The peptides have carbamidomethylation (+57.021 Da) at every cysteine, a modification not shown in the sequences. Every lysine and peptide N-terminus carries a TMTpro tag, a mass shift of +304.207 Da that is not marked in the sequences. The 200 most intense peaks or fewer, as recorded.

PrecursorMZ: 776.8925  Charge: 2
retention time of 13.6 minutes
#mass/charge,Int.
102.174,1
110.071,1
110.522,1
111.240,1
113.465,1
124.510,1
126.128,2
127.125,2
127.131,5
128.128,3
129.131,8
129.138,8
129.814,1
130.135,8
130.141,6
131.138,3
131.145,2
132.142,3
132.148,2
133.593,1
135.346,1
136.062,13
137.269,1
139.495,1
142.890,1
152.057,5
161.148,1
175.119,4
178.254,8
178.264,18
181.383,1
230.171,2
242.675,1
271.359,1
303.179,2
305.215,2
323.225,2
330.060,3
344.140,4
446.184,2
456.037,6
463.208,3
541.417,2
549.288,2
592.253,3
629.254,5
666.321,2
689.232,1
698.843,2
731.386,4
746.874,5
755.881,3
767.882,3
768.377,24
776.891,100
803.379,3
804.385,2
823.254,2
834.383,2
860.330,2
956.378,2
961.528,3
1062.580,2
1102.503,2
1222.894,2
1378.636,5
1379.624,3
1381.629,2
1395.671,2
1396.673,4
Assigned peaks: {"175.119": "y_1", "303.179": "y_2", "463.208": "y_3", "592.253": "y_4", "834.383": "y_6", "961.528": "b_5", "1378.636": "b_8", "446.184": "y_3-NH3", "1102.503": "y_8-NH3", "767.882": "p-H2O²⁺", "768.377": "p-NH3²⁺", "776.891": "p²⁺", "305.215": "cleaved tag", "126.128": "reporter", "127.125": "reporter", "127.131": "reporter", "128.128": "reporter", "129.131": "reporter", "129.138": "reporter", "130.135": "reporter", "130.141": "reporter", "131.138": "reporter", "131.145": "reporter", "132.142": "reporter", "132.148": "reporter"}
Proposed sequence: ERELEECQR
P(correct): 98%
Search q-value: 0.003 | From protein: E3 ubiquitin-protein ligase CHIP (Stub1, Q9WUD1) | Position in protein: 175-183 | Measured neutral mass: 1551.770 Da | Order taken from the database: E1-E3, L4-E5

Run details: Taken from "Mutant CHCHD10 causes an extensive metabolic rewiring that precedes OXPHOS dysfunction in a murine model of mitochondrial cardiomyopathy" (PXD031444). The sample derives from Mus musculus. Experimental condition: material: heart. Proteins were subjected to digestion with trypsin. Mass spectrometer: Orbitrap Fusion Lumos. Fragmentation method: HCD.